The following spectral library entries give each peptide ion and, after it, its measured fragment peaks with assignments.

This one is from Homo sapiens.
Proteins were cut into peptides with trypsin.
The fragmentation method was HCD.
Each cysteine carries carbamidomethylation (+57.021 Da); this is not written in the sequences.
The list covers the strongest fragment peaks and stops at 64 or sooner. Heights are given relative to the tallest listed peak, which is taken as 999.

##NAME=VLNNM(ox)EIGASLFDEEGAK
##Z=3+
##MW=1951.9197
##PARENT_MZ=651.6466
Mass, norm. int., annotation
1123.528, 55, y(11)
995.467, 71, y(9)
908.435, 91, y(8)
888.463, 88, 
830.399, 38, 
813.389, 33, 
795.352, 532, y(7)
717.322, 128, b(6)
700.300, 68, b(6)-NH3
653.412, 52, 
648.283, 299, y(6)
618.253, 39, 
601.226, 38, 
588.281, 58, b(5)
571.254, 33, b(5)-NH3
533.256, 179, y(5)
515.247, 60, y(5)-H2O
505.166, 62, 
488.144, 36, 
441.245, 33, b(4)
431.139, 30, internal DEEG
404.214, 137, y(4)
401.708, 35, 
392.145, 36, internal FDE
391.125, 41, internal NM(ox)E
386.204, 68, y(4)-H2O
376.129, 38, internal NNM(ox)
374.120, 30, internal DEE
359.103, 37, 
298.104, 34, 
286.103, 65, 
277.085, 33, internal M(ox)E
275.171, 211, y(3)
268.093, 41, 
263.103, 66, internal FD
262.085, 31, internal NM(ox)
245.076, 44, internal DE
233.165, 30, 
229.093, 31, internal NN
218.150, 72, y(2)
216.097, 33, internal GAS
213.160, 79, b(2)
201.123, 62, y(2)-NH3
198.087, 73, internal GAS-H2O
197.128, 38, 
187.144, 32, 
185.165, 141, a(2)
177.112, 223, 
175.097, 40, 
173.129, 159, 
171.113, 41, internal IG
155.118, 30, 
147.113, 141, y(1)
143.118, 58, internal IG-CO
136.076, 55, 
133.086, 999, 
131.070, 66, 
130.086, 104, y(1)-NH3
129.102, 144, y(1)-H2O
129.066, 32, internal GA
120.081, 317, imm. F
110.072, 45, 
102.055, 45, imm. E
101.071, 39, internal GA-CO
Estimated confidence: very strong, 99%